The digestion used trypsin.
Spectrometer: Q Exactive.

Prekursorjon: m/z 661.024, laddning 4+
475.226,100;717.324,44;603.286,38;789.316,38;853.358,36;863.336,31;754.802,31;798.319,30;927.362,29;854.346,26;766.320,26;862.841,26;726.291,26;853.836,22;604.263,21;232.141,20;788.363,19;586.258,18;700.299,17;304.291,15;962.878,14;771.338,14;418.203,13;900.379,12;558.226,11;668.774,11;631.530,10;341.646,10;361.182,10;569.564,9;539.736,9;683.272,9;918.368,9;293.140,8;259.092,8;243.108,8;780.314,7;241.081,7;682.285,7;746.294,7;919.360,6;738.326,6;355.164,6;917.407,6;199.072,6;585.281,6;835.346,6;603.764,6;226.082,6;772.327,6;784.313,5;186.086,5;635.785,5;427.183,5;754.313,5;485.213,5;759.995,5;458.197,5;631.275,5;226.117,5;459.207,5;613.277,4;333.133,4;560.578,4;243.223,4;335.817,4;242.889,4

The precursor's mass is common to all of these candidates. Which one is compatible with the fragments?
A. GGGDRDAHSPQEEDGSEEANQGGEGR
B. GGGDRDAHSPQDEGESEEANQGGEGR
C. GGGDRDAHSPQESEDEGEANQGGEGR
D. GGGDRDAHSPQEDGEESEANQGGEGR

Candidate A, GGGDRDAHSPQEEDGSEEANQGGEGR. The matched b and y ions number 22 for A, 19 for B, 18 for C and 19 for D.

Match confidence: 0.99
Annotation:
y5: 475.226
y7: 717.324
y6: 603.286
b16-H2O^2+: 789.316
b9: 853.358
b17^2+ iso1: 863.336
b15^2+: 754.802
b16^2+: 798.319
b18^2+: 927.362
b8: 766.320
b17^2+: 862.841
b14^2+: 726.291
b17-H2O^2+: 853.836
b12^2+: 604.263
y2: 232.141
y8: 788.363
y6-NH3: 586.258
y7-NH3: 700.299
b19^2+: 962.878
y8-NH3: 771.338
y4: 418.203
y9-NH3: 900.379
b6: 558.226
b13^2+: 668.774
y3: 361.182
b11^2+: 539.736
b18-H2O^2+: 918.368
y6-H2O^2+: 293.140
EE internal: 259.092
NQ internal: 243.108
EE-H2O internal: 241.081
b15-NH3^2+: 746.294
a8: 738.326
PQE internal: 355.164
y9: 917.407
y6-H2O: 585.281
b9-H2O: 835.346
AN internal: 186.086
b9^2+: 427.183
y5-NH3: 458.197
PQ internal: 226.117
y9^2+: 459.207